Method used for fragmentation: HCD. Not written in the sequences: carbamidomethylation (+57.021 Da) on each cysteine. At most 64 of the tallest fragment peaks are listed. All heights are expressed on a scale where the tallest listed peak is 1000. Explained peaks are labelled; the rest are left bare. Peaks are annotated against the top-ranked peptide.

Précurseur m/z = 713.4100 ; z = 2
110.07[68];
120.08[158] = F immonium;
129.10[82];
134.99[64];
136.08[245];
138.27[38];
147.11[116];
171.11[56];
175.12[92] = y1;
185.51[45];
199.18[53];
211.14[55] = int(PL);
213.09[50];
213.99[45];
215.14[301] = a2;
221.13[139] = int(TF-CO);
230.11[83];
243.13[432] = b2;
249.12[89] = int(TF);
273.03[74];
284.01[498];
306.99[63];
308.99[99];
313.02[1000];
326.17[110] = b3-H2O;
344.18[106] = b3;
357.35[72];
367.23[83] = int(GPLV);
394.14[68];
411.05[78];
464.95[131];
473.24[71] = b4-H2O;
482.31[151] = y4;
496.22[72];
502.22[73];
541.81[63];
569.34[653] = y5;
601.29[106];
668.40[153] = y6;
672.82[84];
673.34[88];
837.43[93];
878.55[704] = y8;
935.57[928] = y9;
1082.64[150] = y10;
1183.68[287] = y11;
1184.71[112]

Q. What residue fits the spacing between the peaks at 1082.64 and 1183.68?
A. The spacing of 101.04 matches threonine (T), whose residue mass is 101.05.

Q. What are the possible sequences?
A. LETFGPLVSPPIR (confidence 99%)

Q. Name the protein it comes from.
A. Ubiquitin carboxyl-terminal hydrolase 32 (USP32, Q8NFA0), residues 217 to 229.

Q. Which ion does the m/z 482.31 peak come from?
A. m/z 482.31 corresponds to y4, i.e. the last 4 residues (PPIR), charge 1+.

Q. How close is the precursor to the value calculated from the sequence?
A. The mass error is +1.9 ppm, as the calculated m/z is 713.4087.